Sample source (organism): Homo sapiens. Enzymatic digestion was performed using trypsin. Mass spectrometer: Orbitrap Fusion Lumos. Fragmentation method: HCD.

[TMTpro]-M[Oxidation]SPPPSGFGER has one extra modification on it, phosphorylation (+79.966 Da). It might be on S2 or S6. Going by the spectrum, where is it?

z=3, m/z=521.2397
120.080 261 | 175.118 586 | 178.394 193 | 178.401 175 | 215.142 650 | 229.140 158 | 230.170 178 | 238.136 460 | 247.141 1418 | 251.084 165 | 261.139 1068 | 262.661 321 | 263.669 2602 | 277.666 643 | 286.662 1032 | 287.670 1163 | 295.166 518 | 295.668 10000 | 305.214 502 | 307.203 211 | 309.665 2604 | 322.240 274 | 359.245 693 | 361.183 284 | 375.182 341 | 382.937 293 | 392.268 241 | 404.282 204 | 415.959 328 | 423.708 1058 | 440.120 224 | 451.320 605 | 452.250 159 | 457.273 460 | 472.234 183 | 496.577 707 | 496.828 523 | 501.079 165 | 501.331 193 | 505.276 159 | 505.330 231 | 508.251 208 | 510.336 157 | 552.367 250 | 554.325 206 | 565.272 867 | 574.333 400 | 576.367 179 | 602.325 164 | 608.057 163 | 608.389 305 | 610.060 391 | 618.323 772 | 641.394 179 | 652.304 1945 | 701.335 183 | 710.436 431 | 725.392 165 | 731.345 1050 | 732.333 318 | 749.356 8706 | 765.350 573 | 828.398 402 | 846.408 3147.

The modification sits at S2, so the peptide is [TMTpro]-M[Oxidation]S[Phospho]PPPSGFGER. Localization to S2 is in line with y_6 at 652.304, y_7 at 749.356 and y_8 at 846.408; localization to S6 is not.

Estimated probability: 99%
Assigned peaks: imm F at 120.080, y_1 at 175.118, whole tag at 305.214, y_3 at 361.183, y_7++ at 375.182, y_8++ at 423.708, b_1 at 452.250, y_9++ at 472.234, y_4 at 508.251, y_5 at 565.272, b_3-H3PO4 at 618.323, y_6 at 652.304, y_7-H2O at 731.345, y_7-NH3 at 732.333, y_7 at 749.356, y_8-H2O at 828.398, y_8 at 846.408